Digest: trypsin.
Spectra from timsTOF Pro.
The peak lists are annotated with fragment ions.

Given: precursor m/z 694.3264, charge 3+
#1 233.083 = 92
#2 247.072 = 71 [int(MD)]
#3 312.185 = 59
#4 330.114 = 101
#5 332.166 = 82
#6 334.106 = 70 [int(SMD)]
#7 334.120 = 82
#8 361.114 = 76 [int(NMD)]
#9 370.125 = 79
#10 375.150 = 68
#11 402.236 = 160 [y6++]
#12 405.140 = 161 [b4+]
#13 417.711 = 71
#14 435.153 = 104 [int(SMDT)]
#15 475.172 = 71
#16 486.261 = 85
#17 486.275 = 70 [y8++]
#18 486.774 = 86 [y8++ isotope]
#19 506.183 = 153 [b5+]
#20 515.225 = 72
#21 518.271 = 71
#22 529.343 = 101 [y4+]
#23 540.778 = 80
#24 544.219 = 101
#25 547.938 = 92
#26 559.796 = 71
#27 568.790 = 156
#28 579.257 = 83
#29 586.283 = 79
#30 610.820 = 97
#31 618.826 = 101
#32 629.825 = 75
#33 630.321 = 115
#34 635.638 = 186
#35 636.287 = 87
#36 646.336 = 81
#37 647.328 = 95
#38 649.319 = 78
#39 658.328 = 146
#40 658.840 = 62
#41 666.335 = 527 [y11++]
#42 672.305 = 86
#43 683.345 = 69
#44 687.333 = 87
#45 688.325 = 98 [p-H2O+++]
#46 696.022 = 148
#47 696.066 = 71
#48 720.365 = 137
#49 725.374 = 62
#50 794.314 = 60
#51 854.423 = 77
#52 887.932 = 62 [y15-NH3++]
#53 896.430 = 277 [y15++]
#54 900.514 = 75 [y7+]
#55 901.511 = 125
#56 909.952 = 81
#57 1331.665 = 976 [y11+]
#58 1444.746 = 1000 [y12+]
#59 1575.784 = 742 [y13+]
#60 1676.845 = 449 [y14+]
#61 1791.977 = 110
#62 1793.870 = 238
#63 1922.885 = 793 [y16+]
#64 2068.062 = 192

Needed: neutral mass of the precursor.
In daltons, 2079.957, from (m/z − 1.00728) × 3.

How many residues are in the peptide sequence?
Its length is 18 residues.

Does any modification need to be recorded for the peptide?
Modifications to report: none.

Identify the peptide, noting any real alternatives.
ASMDTMINMDAPHHLQLR
Confidence in the match: secure

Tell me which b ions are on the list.
b4 and b5.

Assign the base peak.
m/z 1444.746 corresponds to y12+, i.e. the last 12 residues (INMDAPHHLQLR), charge 1+.

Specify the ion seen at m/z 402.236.
The ion y6++ accounts for m/z 402.236: the last 6 residues (HHLQLR), charge 2+.